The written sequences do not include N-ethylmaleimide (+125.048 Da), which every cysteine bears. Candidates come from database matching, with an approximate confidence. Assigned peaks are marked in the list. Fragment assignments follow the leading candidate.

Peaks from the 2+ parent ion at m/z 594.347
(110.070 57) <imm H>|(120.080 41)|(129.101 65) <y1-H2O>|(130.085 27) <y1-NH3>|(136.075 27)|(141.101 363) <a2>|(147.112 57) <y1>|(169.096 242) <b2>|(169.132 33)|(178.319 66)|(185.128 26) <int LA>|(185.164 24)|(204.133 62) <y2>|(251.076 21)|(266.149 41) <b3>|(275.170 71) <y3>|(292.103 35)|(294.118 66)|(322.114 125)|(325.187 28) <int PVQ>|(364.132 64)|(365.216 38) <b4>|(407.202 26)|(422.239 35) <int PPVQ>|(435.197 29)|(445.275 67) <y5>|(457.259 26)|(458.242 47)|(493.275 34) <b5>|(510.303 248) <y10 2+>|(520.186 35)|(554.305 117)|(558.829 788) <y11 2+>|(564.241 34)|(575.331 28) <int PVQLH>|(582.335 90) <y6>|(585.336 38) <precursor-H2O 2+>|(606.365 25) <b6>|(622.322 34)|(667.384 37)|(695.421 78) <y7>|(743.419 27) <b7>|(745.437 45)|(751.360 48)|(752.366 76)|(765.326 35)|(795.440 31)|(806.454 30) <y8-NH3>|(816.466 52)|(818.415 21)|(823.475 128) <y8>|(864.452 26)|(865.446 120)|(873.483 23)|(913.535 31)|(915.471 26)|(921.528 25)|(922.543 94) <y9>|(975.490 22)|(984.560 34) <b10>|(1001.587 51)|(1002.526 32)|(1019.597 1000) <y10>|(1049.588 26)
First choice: APPVQLHGLAGK
P(correct): 99%
Next best: none
Modifications: none
Cleavages seen: 10 of 11
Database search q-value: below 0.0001
Termini: one end was not made by the enzyme

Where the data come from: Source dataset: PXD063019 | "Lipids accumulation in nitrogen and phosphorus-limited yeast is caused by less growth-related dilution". Species in the dataset: Yarrowia lipolytica and Rhodotorula toruloides. The sample: strain: IFO0880; material: cells; method: label-free data-dependent acquisition, Orbitrap Fusion Lumos. The proteins had been digested by trypsin. Fragmentation mode: HCD.